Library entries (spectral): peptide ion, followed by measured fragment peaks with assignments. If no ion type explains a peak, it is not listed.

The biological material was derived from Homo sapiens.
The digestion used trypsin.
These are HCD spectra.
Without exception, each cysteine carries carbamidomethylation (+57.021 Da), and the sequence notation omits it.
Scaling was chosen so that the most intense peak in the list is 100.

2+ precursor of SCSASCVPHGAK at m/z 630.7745
129.1021, 10 y1-H2O / 130.0869, 7 y1-NH3 / 131.0816, 9 int. SA-CO / 147.1126, 16 y1
159.0762, 5 int. SA / 220.0750, 19 a2 / 248.0698, 60 b2 / 275.1709, 25 y3
317.0911, 10 b3-H2O / 335.1013, 18 b3 / 388.1283, 19 b4-H2O / 406.1366, 6 b4
412.2316, 9 y4 / 475.1632, 5 b5-H2O / 498.2401, 24 y10-H2O++ / 509.2827, 100 y5
608.3562, 7 y6 / 768.3826, 24 y7 / 855.4118, 56 y8 / 926.4435, 27 y9
995.4797, 5 y10-H2O / 1013.4854, 92 y10
How sure: 99%

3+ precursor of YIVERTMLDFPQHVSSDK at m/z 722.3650
110.0720, 24 Imm-H / 120.0814, 56 Imm-F / 129.1029, 22 y1-H2O / 130.0869, 20 y1-NH3
136.0762, 83 Imm-Y / 147.1133, 28 y1 / 226.1195, 17 int. PQ / 237.1353, 5 int. HV
245.1315, 5 int. ML / 249.1606, 100 a2 / 262.1395, 7 y2 / 277.1555, 27 b2
336.6707, 9 y6++ / 349.1730, 8 y3 / 363.1801, 5 int. PQH / 392.1895, 5 y7-NH3++
436.2056, 29 y4 / 449.2263, 59 y8++ / 462.2488, 5 int. PQHV / 522.7610, 46 y9++
535.2734, 20 y5 / 561.2886, 6 b9++ / 672.3330, 32 y6 / 716.6898, 14 precursor-NH3+++
783.3683, 10 y7-NH3 / 800.3935, 10 y7 / 815.9042, 7 b13++ / 816.4126, 8 b13++ 13C
893.4511, 9 b7 / 897.4445, 42 y8 / 935.9617, 4 y16-H2O++ / 936.4584, 8 y16-NH3++
944.9686, 34 y16++ / 945.4695, 48 y16++ 13C / 1044.5138, 13 y9 / 1121.5707, 62 b9
1159.5383, 5 y10 / 1268.6388, 19 b10
How sure: 99%

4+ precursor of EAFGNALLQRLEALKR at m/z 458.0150
102.0554, 2 a1 / 120.0810, 100 Imm-F / 158.0923, 2 y1-NH3 / 172.0717, 12 int. GN
173.0923, 10 a2 / 175.1186, 8 y1 / 183.0762, 10 b2-H2O / 201.0870, 3 b2
205.0964, 3 int. FG / 243.1085, 8 int. GNA / 319.1398, 7 int. FGN / 376.2400, 9 y9+++
390.1748, 3 int. AFGN / 407.9954, 6 y14++++ / 408.2464, 3 y14++++ 13C / 413.9381, 2 y10+++
437.6147, 10 y11+++ / 443.2825, 6 y7++ / 475.6319, 2 y12+++ / 487.3332, 4 y4
494.6343, 10 y13+++ / 498.8010, 2 y8-NH3++ / 507.3132, 31 y8++ / 543.6660, 2 y14+++
555.3458, 4 y9-NH3++ / 563.8560, 99 y9++ / 616.3807, 2 y5 / 620.3984, 49 y10++
655.9133, 26 y11++ / 712.9363, 11 y12++ / 732.9312, 7 y13-NH3++ / 741.4526, 20 y13++
How sure: 99%

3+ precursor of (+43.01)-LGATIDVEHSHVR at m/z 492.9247
187.1436, 28 int. TI-CO / 212.1019, 11 int. GAT-H2O / 214.1181, 40 b2 / 215.1386, 7 int. TI
230.1130, 23 int. GAT / 274.1870, 7 y2 / 318.1717, 14 y5++ / 330.1653, 11 int. TID
411.2476, 13 y3 / 432.2270, 16 y7++ / 481.2403, 7 b9-H2O++ / 489.7404, 50 y8++
498.2758, 33 y4 / 546.2814, 42 y9++ / 587.7980, 11 y10-H2O++ / 596.8054, 50 y10++
623.3177, 9 y11-H2O++ / 632.3232, 27 y11++ / 635.3353, 48 y5 / 651.8284, 30 b12++
652.3220, 18 y12-NH3++ / 660.8342, 100 y12++ / 764.3751, 48 y6 / 863.4437, 29 y7
978.4717, 76 y8 / 1091.5526, 12 y9
How sure: 99%